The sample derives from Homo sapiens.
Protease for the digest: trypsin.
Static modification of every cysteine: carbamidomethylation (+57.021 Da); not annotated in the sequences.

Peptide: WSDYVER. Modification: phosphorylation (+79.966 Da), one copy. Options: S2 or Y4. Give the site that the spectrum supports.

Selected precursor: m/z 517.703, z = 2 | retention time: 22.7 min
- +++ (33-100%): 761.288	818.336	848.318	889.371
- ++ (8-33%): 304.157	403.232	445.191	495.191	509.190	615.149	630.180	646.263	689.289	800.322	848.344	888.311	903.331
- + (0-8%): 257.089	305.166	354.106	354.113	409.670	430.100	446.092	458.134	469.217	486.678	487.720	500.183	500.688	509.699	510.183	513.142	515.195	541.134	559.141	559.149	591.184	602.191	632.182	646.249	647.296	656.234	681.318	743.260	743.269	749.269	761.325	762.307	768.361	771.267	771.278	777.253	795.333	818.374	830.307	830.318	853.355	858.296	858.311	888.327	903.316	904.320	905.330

Fits Y4, not S2: y4 at 646.263 and y5 at 761.288. The modification sits at Y4, so the peptide is WSDY[Phospho]VER.

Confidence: 99%
Assigned peaks:
m/z 848.32: y6
m/z 761.29: y5
m/z 509.19: precursor-NH3²⁺
m/z 646.26: y4
m/z 403.23: y3
m/z 304.16: y2
m/z 830.31: y6-H2O
m/z 632.18: b4
m/z 458.13: int(DY[Phospho]V)
m/z 743.27: y5-H2O